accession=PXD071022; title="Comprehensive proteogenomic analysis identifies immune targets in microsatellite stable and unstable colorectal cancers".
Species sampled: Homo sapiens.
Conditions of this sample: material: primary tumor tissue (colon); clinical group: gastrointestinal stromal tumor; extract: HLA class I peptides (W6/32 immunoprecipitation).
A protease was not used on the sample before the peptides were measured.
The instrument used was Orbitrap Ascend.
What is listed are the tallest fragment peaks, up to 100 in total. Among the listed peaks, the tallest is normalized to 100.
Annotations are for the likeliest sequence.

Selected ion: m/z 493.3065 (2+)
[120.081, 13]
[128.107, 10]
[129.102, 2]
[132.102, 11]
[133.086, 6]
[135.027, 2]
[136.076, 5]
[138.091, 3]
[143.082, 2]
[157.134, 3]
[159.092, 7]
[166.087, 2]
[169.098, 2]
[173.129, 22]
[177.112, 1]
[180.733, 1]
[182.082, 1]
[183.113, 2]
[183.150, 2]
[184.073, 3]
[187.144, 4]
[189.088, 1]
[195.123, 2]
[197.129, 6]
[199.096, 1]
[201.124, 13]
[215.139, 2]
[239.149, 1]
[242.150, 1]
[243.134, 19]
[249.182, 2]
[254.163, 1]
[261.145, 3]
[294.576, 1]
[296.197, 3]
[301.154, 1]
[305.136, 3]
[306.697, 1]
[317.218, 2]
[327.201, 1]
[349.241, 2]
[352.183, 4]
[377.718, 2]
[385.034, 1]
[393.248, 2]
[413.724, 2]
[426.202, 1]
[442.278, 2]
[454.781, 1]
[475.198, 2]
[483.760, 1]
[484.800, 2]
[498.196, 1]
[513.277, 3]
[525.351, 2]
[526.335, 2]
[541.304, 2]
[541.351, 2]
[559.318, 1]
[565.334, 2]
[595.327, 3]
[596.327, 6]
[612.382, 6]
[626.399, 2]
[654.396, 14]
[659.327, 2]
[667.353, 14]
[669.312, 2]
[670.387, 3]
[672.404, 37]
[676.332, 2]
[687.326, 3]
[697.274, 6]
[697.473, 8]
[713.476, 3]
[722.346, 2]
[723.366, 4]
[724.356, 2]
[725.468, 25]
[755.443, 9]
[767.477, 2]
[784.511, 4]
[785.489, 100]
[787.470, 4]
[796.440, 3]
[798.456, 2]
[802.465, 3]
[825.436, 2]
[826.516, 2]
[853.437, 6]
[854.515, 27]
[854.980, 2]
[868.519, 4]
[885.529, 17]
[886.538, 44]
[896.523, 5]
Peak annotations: 132.102 -> y1; 261.145 -> y2; 672.404 -> y6; 785.489 -> y7; 393.248 -> y7^2+; 886.538 -> y8; 201.124 -> b2; 541.351 -> b5; 612.382 -> b6; 306.697 -> b6^2+; 725.468 -> b7; 854.515 -> b8; 243.134 -> y2-18; 654.396 -> y6-18; 767.477 -> y7-18; 868.519 -> y8-18; 183.113 -> b2-18; 296.197 -> b3-18; 173.129 -> a2; 697.473 -> a7; 826.516 -> a8; 187.144 -> internal TI-28; 197.129 -> internal TI-18; 215.139 -> internal TI; 442.278 -> internal TIAR
Hits:
#1 VTIARAIEL (99%)
Modifications: none
Molecular formula: C44H80N12O13
Theoretical neutral mass: 984.5968 Da
Mass error: +1.7 ppm
Share of listed intensity explained: 61%
Bond coverage: 7 of 8
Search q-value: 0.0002
Source protein: BRO1 domain-containing protein BROX (BROX, Q5VW32)
Precursor neutral mass: 984.598 Da
Order taken from the database: A4-R5